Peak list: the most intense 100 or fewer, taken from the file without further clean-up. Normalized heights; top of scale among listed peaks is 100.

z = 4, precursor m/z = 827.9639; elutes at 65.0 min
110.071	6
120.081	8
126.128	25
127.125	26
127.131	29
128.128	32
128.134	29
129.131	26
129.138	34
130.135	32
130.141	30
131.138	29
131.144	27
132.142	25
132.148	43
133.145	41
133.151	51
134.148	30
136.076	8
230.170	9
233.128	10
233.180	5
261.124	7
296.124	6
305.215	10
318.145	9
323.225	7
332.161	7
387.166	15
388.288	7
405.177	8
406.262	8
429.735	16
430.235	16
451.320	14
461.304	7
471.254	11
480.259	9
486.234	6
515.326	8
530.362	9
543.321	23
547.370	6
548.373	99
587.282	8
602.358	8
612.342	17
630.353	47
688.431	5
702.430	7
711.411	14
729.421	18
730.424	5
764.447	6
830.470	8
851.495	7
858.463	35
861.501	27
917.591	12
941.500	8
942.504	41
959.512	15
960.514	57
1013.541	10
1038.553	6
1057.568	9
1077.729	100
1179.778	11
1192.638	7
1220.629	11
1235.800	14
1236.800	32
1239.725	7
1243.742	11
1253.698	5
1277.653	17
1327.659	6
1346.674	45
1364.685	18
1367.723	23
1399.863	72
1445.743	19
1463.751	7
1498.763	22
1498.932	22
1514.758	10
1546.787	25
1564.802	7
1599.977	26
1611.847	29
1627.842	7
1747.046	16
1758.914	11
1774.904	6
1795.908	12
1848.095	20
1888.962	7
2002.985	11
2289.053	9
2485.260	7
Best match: (+304.21)-THSVETPYGSVTFTVYGTPK(+304.21)PK(+304.21)
Match probability: 99%
Calculated mass: 3307.8274 Da; Mass error: -0.3 ppm; Intensity explained: 57%; Bond coverage: 10 of 21; Organism: Rattus norvegicus
Peaks accounted for: y4 = 1077.729, y2 = 548.373, tag reporter = 133.151, b3 = 630.353, tag reporter = 132.148, tag reporter = 133.145, b5 = 858.463, tag reporter = 129.138, tag reporter = 130.135, tag reporter = 128.128, tag reporter = 134.148, tag reporter = 130.141, tag reporter = 131.138, tag reporter = 127.131, tag reporter = 128.134, tag reporter = 131.144, tag reporter = 129.131, tag reporter = 127.125, tag reporter = 132.142, tag reporter = 126.128, b2 = 543.321, b4 = 729.421, b3-H2O = 612.342, b5²⁺ = 429.735, b5²⁺ isotope = 430.235, b6 = 959.512, b4-H2O = 711.411, y1 = 451.320, y6 = 1235.800, b6-H2O²⁺ = 471.254, intact tag = 305.215, b6²⁺ = 480.259, y2-H2O = 530.362, internal-PYG = 318.145, b6-H2O = 941.500, a2 = 515.326, Imm-Y = 136.076, b1 = 406.262, a5 = 830.470, a3 = 602.358, internal-PYGS = 405.177, Imm-F = 120.081, Imm-H = 110.071, b7-H2O = 1038.553, internal-GTPK(+304.21) = 688.431, b4 isotope = 730.424

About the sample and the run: Origin (species): Rattus norvegicus. Recorded for this sample: material: hippocampus; time: young adult (8 weeks old at start); tmt mix: ethanol gavage and water gavage rats; fraction: 15. Digestion was done with trypsin. Mass spectrometer: Q Exactive HF.